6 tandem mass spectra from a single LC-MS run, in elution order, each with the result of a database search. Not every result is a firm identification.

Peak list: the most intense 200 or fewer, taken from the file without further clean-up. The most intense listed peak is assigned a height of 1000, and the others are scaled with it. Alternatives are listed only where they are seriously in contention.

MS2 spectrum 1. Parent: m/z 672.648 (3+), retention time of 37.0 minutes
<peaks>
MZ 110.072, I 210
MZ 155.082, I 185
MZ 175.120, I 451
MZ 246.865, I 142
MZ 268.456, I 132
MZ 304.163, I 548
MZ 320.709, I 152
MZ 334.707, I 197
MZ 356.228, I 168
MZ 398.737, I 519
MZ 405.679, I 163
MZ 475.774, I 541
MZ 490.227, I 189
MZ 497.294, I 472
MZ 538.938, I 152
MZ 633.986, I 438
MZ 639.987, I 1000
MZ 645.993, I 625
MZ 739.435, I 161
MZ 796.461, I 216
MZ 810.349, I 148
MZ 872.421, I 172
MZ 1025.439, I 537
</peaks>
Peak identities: 110.072 H immonium, 155.082 internal GP, 175.120 y1, 304.163 y2, 334.707 b5(2+), 398.737 b7(2+), 405.679 y8-H3PO4(2+), 475.774 b9(2+), 490.227 y4, 639.987 p-H3PO4(3+), 796.461 b7, 810.349 y8-H3PO4, 872.421 b18-H3PO4(2+), 1025.439 y11-H3PO4
Assignment: (tmt)-RGPGAAGPGASGS(ph)GHGEER (good)

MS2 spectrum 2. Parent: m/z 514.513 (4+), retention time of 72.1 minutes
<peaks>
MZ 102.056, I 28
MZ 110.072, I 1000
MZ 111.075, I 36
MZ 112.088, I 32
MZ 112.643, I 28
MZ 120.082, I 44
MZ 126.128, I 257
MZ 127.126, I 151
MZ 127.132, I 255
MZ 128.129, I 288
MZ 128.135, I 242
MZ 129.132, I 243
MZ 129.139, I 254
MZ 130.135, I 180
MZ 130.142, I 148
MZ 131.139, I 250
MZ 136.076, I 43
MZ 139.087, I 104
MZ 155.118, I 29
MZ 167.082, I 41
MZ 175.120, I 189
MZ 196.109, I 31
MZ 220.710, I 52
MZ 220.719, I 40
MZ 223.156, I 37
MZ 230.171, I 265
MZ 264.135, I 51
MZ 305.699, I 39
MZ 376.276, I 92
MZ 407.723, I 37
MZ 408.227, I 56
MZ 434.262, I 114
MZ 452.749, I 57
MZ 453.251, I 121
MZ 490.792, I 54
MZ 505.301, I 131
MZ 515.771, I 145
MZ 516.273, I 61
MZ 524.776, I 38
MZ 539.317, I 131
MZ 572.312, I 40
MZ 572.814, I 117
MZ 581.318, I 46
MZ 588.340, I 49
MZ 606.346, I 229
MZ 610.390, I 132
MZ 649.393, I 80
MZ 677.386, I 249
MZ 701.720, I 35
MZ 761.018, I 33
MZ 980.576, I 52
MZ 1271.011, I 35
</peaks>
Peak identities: 110.072 H immonium, 111.075 H immonium iso1, 112.088 R-NH3 immonium, 120.082 F immonium, 126.128 reporter, 127.126 reporter, 127.132 reporter, 128.129 reporter, 128.135 reporter, 129.132 reporter, 129.139 reporter, 130.135 reporter, 130.142 reporter, 131.139 reporter, 175.120 y1, 230.171 tag ion, 407.723 b6(2+), 434.262 b2, 452.749 y5(2+), 505.301 b3, 572.312 y8-H3PO4(2+), 588.340 b4-H2O, 606.346 b4, 649.393 a5, 677.386 b5
Assignment: (tmt)-FGATAHLGS(ph)PC(cam)K(tmt)DR (firm)

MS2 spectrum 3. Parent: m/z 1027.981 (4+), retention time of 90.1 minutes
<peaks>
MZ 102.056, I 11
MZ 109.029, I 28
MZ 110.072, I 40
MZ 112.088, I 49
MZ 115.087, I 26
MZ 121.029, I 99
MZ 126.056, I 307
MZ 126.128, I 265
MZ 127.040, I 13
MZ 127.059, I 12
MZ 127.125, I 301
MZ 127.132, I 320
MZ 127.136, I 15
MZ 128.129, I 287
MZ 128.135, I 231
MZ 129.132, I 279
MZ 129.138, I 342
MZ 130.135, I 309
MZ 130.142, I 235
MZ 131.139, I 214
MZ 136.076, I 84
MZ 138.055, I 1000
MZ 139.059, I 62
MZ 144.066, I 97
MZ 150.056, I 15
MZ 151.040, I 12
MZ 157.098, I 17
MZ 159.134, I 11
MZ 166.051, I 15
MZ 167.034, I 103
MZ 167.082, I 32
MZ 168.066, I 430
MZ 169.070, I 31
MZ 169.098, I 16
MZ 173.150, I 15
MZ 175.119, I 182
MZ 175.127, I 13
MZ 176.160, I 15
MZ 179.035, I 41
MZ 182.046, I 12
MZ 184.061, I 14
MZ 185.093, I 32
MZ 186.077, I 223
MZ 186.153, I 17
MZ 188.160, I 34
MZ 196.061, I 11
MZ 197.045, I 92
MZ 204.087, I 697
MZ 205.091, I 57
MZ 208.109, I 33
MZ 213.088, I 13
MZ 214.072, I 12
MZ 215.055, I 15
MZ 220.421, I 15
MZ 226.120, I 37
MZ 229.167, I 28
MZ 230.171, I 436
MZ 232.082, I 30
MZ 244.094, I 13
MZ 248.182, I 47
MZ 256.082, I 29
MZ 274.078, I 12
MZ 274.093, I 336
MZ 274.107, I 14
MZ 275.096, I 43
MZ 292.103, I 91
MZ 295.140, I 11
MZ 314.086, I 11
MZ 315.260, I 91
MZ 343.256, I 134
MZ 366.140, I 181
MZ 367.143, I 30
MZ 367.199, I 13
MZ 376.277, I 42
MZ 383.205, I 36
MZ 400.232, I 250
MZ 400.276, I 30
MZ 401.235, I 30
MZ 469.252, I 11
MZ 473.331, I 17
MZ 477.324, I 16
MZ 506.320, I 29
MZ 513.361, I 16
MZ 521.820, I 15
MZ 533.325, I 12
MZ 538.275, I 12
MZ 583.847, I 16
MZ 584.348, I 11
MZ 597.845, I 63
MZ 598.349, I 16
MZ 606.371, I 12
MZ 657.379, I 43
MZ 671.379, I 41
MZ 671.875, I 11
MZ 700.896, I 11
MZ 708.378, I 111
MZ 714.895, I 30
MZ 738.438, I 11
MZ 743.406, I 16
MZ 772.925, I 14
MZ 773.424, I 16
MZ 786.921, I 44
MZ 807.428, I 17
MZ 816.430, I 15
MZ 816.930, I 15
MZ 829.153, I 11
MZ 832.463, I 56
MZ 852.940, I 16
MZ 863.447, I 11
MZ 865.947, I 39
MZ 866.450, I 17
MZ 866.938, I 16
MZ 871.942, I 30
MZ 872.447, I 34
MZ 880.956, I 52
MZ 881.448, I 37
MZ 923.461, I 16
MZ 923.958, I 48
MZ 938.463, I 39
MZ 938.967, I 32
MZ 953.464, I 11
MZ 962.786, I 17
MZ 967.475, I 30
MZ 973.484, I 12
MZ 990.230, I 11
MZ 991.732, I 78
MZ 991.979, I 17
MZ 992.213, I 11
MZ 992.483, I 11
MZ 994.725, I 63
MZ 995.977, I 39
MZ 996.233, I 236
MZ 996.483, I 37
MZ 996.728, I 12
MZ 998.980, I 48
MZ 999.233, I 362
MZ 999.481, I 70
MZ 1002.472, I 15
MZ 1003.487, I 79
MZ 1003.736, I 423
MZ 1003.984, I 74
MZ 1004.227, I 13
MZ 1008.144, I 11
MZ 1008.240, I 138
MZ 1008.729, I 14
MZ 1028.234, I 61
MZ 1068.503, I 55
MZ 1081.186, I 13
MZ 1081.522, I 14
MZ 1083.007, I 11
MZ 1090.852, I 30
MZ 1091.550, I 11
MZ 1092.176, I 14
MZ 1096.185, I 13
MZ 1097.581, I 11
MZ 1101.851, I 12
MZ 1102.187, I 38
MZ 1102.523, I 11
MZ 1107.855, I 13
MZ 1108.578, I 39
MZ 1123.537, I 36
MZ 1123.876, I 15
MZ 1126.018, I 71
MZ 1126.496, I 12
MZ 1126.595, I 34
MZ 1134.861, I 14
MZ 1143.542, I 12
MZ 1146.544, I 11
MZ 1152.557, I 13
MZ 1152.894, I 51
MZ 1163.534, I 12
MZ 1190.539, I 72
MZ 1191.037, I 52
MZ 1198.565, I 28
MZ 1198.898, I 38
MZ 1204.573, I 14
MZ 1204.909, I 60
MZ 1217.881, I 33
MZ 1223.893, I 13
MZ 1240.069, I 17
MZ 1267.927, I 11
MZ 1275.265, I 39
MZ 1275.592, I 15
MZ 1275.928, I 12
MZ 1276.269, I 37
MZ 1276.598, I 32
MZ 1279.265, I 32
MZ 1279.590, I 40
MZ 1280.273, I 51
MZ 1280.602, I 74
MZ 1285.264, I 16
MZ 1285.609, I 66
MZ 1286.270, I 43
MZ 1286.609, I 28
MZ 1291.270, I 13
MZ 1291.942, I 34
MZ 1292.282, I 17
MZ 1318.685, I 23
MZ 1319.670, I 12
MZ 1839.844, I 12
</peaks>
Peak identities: 102.056 E immonium, 112.088 R-NH3 immonium, 126.128 reporter, 127.125 reporter, 127.132 reporter, 127.136 reporter, 128.129 reporter, 128.135 reporter, 129.132 reporter, 129.138 reporter, 130.135 reporter, 130.142 reporter, 131.139 reporter, 136.076 Y immonium, 175.119 y1, 230.171 tag ion, 315.260 a1, 343.256 b1, 383.205 y3-NH3, 400.232 y3, 401.235 y3 iso1, 469.252 y4-H3PO4, 506.320 b2, 533.325 b5(2+), 597.845 b6(2+), 598.349 b6(2+) iso1, 671.379 b7(2+), 671.875 b7(2+) iso1, 708.378 b4, 714.895 b8(2+), 743.406 b9(2+), 786.921 b10(2+), 816.430 y15-H3PO4(2+), 816.930 y15-H3PO4(2+) iso1, 866.938 b11(2+), 880.956 y16-H3PO4(2+), 923.958 b12(2+), 938.463 y17-H3PO4(2+), 938.967 y17-H3PO4(2+) iso1, 967.475 b13(2+), 995.977 y18-H3PO4(2+), 996.483 y18-H3PO4(2+) iso1, 1002.472 b14-NH3(2+), 1003.487 p-H3PO4(4+), 1068.503 b15(2+), 1083.007 y20-H3PO4(2+), 1123.537 b26(3+), 1123.876 b26(3+) iso1, 1126.018 b16(2+), 1126.595 y11-H3PO4, 1152.557 b27(3+), 1190.539 b17(2+), 1191.037 b17(2+) iso1, 1240.069 b18(2+)
Assignment: (tmt)-IYSDK(tmt)EFSGSC(cam)NSSDDEVYSRPSSLVSSS(ph)PQR (tentative) or (tmt)-IYSDK(tmt)EFSGSC(cam)NSSDDEVYSRPSSLVS(ph)SSPQR (speculative) or (tmt)-IYSDK(tmt)EFSGSC(cam)NSSDDEVYSRPSSLVSS(ph)SPQR (speculative) or (tmt)-IYSDK(tmt)EFSGSC(cam)NSSDDEVYSRPSS(ph)LVSSSPQR (speculative)
The site of the modification is ambiguous.

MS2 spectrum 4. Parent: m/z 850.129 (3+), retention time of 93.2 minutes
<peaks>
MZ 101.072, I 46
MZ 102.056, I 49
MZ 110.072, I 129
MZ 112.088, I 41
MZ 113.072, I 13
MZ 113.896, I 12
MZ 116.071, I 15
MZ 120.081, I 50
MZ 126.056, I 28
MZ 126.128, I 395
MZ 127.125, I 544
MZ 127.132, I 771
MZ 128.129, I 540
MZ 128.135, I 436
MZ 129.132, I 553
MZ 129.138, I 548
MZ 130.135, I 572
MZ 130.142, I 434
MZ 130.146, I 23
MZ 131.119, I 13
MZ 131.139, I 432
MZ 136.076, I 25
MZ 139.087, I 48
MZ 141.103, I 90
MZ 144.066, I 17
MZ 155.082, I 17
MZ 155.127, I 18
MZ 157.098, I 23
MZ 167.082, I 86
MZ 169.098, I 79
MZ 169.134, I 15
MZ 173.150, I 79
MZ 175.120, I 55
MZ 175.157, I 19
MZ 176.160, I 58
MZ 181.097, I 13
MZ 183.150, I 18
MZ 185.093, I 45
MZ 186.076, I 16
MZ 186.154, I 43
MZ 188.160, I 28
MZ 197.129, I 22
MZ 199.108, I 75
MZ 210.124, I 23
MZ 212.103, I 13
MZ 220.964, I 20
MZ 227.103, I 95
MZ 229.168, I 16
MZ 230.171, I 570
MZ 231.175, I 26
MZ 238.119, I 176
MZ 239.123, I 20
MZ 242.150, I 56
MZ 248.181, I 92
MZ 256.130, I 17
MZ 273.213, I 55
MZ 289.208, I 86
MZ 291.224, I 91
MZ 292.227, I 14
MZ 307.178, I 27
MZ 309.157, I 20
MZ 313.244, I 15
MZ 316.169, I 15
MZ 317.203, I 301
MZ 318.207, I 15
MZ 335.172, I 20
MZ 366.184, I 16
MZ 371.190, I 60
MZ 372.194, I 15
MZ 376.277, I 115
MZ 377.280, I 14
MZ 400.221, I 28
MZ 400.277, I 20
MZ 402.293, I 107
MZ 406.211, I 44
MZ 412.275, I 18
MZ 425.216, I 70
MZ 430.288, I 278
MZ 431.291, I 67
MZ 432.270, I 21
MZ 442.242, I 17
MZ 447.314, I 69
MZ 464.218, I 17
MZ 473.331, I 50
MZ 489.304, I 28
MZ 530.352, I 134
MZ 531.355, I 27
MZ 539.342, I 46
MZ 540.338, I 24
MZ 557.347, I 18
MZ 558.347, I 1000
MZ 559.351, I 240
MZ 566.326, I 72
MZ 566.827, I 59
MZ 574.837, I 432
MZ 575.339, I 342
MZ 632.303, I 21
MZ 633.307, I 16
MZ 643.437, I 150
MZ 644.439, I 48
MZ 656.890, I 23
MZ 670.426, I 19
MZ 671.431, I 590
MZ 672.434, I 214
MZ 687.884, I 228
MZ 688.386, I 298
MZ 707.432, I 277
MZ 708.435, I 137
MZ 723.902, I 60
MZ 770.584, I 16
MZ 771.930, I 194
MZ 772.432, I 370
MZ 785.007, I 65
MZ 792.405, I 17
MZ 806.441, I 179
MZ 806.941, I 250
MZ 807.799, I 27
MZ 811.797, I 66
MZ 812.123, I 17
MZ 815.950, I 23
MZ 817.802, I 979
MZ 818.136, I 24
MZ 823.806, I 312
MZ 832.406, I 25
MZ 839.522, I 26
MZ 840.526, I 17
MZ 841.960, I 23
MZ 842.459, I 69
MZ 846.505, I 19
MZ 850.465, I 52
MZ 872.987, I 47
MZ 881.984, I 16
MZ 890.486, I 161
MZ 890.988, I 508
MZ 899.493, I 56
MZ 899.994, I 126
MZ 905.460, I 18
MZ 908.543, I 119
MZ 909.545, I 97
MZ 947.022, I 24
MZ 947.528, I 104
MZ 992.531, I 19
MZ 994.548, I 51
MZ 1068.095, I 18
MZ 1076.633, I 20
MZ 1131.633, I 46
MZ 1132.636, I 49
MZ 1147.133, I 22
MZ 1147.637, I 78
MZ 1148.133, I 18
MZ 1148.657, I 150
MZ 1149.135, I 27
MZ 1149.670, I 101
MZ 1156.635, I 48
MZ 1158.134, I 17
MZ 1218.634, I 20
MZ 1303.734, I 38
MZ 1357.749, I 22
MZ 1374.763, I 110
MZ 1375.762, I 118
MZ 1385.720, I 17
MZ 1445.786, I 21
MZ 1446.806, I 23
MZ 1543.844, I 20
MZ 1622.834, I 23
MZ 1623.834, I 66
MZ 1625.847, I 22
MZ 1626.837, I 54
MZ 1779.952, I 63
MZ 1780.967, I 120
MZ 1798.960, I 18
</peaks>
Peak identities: 101.072 Q immonium, 102.056 E immonium, 112.088 R-NH3 immonium, 126.128 reporter, 127.125 reporter, 127.132 reporter, 128.129 reporter, 128.135 reporter, 129.132 reporter, 129.138 reporter, 130.135 reporter, 130.142 reporter, 130.146 reporter, 131.139 reporter, 136.076 Y immonium, 141.103 internal PA-CO, 157.098 internal PS-CO, 167.082 internal PS-H2O, 169.098 internal PA, 185.093 internal PS, 199.108 internal PE-CO, 227.103 internal PE, 230.171 tag ion, 231.175 tag ion iso1, 242.150 internal LQ, 289.208 a1, 317.203 b1, 318.207 b1 iso1, 376.277 y1, 377.280 y1 iso1, 402.293 a2, 412.275 b2-H2O, 430.288 b2, 431.291 b2 iso1, 432.270 y5(2+), 442.242 internal PSTR, 530.352 a3, 531.355 a3 iso1, 539.342 y2, 540.338 b3-H2O, 558.347 b3, 559.351 b3 iso1, 566.326 y8-NH3(2+), 566.827 y8-NH3(2+) iso1, 574.837 y8(2+), 575.339 y8(2+) iso1, 643.437 a4, 644.439 a4 iso1, 671.431 b4, 672.434 b4 iso1, 687.884 y10(2+), 688.386 y10(2+) iso1, 707.432 y4, 708.435 y4 iso1, 771.930 y12(2+), 806.441 y13-H3PO4(2+), 806.941 y13-H3PO4(2+) iso1, 839.522 b6, 840.526 b6 iso1, 841.960 y14-H3PO4(2+), 846.505 y5-NH3, 890.486 y15-H3PO4(2+), 908.543 b7-H3PO4, 909.545 b7-H3PO4 iso1, 947.022 y16-H3PO4(2+), 1076.633 b9-H3PO4, 1131.633 y8-NH3, 1132.636 y8-NH3 iso1, 1148.657 y8, 1149.670 y8 iso1, 1374.763 y10, 1375.762 y10 iso1, 1779.952 y15-H3PO4, 1780.967 y15-H3PO4 iso1
Assignment: (tmt)-SLQLPAS(ph)PAPEPSTRPAYK(tmt) (firm)

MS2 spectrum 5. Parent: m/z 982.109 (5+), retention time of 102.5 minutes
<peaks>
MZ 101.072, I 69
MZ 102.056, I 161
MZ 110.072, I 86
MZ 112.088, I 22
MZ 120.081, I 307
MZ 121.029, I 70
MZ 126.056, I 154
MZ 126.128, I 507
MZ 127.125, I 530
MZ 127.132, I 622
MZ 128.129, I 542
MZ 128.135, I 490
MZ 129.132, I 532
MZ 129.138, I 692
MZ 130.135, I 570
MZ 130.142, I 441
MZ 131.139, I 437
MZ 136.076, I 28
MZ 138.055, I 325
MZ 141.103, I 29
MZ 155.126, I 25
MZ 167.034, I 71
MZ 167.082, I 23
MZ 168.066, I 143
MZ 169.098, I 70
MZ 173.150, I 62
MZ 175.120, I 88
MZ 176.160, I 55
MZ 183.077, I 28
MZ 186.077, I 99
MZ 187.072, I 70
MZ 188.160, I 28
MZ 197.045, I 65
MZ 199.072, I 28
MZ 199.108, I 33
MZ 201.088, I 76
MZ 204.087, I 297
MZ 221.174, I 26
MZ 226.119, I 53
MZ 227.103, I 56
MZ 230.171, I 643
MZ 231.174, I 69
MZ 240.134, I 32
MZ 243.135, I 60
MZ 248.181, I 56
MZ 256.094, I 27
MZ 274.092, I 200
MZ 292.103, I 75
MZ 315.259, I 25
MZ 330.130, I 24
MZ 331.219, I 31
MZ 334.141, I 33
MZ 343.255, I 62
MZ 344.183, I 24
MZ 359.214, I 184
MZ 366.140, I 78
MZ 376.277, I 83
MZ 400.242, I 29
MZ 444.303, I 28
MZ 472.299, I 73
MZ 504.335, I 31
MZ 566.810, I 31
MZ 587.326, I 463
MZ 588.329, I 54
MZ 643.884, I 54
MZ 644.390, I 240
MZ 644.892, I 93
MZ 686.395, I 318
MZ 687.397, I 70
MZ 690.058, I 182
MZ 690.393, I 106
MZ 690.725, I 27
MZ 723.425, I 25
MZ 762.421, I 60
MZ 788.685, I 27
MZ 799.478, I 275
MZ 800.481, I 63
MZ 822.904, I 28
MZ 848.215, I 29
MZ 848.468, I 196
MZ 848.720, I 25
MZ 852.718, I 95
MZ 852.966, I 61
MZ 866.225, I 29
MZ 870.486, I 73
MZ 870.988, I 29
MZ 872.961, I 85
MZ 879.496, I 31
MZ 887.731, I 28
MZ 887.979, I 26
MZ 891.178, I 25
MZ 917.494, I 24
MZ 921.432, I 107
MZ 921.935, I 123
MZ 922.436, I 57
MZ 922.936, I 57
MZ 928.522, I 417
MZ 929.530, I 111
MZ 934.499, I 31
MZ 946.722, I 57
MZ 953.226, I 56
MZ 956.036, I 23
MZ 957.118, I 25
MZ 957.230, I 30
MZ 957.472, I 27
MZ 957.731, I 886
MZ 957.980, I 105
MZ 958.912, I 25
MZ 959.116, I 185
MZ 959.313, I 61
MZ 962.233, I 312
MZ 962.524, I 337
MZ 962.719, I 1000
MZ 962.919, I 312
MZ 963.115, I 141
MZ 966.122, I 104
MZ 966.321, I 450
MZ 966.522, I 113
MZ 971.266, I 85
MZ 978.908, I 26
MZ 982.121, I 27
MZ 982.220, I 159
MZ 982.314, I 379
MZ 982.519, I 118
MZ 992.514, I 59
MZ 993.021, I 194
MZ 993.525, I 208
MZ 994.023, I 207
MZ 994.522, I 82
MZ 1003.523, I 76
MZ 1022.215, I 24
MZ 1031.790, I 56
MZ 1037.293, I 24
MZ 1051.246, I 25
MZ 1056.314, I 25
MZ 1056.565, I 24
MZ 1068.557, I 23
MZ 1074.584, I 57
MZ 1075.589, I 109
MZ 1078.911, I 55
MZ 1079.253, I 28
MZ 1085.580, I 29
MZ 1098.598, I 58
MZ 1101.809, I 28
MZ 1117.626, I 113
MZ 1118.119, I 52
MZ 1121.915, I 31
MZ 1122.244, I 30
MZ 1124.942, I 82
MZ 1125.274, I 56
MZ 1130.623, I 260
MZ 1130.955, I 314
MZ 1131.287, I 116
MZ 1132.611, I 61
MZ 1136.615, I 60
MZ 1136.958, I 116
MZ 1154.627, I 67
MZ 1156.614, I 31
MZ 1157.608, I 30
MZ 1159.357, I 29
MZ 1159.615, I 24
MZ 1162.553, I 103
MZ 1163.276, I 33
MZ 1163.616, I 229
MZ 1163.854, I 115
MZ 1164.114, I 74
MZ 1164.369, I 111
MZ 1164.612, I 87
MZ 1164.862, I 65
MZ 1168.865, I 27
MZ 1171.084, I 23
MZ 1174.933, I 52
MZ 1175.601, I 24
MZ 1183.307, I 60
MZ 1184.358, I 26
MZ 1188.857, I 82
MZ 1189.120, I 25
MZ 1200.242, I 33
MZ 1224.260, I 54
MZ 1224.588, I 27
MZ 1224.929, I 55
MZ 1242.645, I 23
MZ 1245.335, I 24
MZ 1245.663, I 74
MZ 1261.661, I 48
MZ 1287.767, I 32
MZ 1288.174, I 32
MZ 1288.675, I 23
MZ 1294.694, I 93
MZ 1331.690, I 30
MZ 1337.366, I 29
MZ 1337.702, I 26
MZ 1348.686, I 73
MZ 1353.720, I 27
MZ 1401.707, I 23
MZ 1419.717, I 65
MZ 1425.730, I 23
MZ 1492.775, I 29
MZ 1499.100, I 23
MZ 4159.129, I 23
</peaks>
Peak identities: 101.072 Q immonium, 102.056 E immonium, 112.088 R-NH3 immonium, 120.081 F immonium, 126.128 reporter, 127.125 reporter, 127.132 reporter, 128.129 reporter, 128.135 reporter, 129.132 reporter, 129.138 reporter, 130.135 reporter, 130.142 reporter, 131.139 reporter, 230.171 tag ion, 231.174 tag ion iso1, 240.134 internal APA, 331.219 a1, 334.141 internal EFG, 359.214 b1, 376.277 y1, 444.303 a2, 472.299 b2, 504.335 y2, 587.326 b3, 588.329 b3 iso1, 644.390 y7(2+), 644.892 y7(2+) iso1, 686.395 b4, 687.397 b4 iso1, 762.421 y4, 799.478 b5, 800.481 b5 iso1, 870.486 y12-H3PO4(2+), 870.988 y12-H3PO4(2+) iso1, 928.522 b6, 929.530 b6 iso1, 962.524 p-H3PO4(5+), 962.719 p-H3PO4(5+) iso1, 962.919 p-H3PO4(5+) iso2, 963.115 p-H3PO4(5+) iso3, 1075.589 b7, 1117.626 y17-H3PO4(2+), 1118.119 y17-H3PO4(2+) iso1, 1132.611 b8, 1163.276 y27(3+), 1261.661 b9, 1287.767 y7, 1288.174 b21(2+), 1288.675 b21(2+) iso1, 1348.686 b10, 1353.720 y22-H3PO4(2+), 1401.707 b11-H2O, 1419.717 b11
Assignment: (tmt)-EIDVLEFGESAPAASK(tmt)ENSAAPSPGRPQSAS(ph)PAK(tmt)EEQK(tmt) (tentative) or (tmt)-EIDVLEFGESAPAASK(tmt)ENSAAPS(ph)PGRPQSASPAK(tmt)EEQK(tmt) (speculative) or (tmt)-EIDVLEFGESAPAASK(tmt)ENSAAPSPGRPQS(ph)ASPAK(tmt)EEQK(tmt) (speculative)
The site of the modification is ambiguous.

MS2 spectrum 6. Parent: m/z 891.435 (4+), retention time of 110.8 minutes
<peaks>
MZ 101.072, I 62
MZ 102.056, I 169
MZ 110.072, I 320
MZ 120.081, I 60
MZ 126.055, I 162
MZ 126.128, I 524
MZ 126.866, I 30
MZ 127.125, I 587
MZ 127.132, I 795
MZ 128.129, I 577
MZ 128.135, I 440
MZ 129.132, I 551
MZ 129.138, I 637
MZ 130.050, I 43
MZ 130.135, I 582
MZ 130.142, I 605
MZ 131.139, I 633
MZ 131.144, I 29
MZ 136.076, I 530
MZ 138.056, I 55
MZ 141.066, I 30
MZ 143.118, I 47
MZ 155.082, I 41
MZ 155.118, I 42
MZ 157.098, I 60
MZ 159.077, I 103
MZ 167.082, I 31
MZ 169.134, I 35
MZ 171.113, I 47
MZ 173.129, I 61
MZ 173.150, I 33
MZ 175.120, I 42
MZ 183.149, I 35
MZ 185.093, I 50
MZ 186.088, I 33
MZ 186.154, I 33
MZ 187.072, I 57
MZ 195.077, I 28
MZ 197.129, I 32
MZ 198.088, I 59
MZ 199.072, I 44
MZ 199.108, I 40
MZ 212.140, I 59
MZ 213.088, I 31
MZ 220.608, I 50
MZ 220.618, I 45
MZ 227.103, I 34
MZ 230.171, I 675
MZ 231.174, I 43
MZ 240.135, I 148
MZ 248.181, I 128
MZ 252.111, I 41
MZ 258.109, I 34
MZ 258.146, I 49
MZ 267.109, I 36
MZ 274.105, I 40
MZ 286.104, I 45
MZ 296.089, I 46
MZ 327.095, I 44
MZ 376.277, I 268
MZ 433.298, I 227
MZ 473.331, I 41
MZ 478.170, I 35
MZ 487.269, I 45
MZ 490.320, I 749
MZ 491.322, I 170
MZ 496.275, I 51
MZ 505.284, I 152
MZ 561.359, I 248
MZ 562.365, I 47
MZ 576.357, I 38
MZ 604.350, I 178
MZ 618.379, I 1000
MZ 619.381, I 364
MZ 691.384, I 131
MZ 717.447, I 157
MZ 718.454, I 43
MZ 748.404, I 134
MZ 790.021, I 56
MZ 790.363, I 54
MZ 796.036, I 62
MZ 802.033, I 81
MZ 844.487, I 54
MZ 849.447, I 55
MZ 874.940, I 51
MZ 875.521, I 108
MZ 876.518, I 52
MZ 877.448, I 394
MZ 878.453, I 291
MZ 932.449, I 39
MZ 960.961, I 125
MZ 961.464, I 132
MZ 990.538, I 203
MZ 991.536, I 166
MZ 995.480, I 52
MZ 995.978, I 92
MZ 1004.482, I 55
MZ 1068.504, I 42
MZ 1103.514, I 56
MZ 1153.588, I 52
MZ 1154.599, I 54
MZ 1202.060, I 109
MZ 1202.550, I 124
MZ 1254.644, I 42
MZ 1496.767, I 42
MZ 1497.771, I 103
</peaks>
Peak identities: 101.072 Q immonium, 102.056 E immonium, 110.072 H immonium, 126.128 reporter, 127.125 reporter, 127.132 reporter, 128.129 reporter, 128.135 reporter, 129.132 reporter, 129.138 reporter, 130.135 reporter, 130.142 reporter, 131.139 reporter, 131.144 reporter, 136.076 Y immonium, 141.066 internal GT-H2O, 143.118 internal AV-CO, 157.098 internal VG, 159.077 internal GT, 171.113 internal AV, 186.088 internal GAG, 187.072 internal GE, 230.171 tag ion, 231.174 tag ion iso1, 240.135 internal VGT-H2O, 252.111 internal HN, 258.146 internal VGT, 267.109 internal EH, 274.105 internal SGE, 376.277 y1, 433.298 y2, 487.269 b3-H2O, 490.320 y3, 491.322 y3 iso1, 505.284 b3, 561.359 y4, 562.365 y4 iso1, 576.357 a4, 604.350 b4, 618.379 y5, 619.381 y5 iso1, 691.384 b5, 717.447 y6, 718.454 y6 iso1, 748.404 b6, 875.521 y8, 876.518 y8 iso1, 877.448 b7, 878.453 b7 iso1, 990.538 b8, 991.536 b8 iso1, 1153.588 b9, 1154.599 b9 iso1, 1254.644 b10, 1496.767 b12
Assignment: (tmt)-STSVSGEIYTLEHNDGS(ph)QSDTAVGTVGAGGK(tmt) (tentative) or (tmt)-STSVSGEIYTLEHNDGSQS(ph)DTAVGTVGAGGK(tmt) (speculative) or (tmt)-STSVSGEIYTLEHNDGSQSDT(ph)AVGTVGAGGK(tmt) (speculative)
The site of the modification is ambiguous.

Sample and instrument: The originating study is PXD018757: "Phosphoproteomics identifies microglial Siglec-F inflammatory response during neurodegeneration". The specimen is from Mus musculus. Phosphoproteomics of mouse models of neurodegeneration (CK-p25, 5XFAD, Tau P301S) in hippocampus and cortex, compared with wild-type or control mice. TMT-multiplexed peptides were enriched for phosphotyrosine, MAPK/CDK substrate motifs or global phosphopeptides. Cleaved with trypsin. Method used for fragmentation: HCD.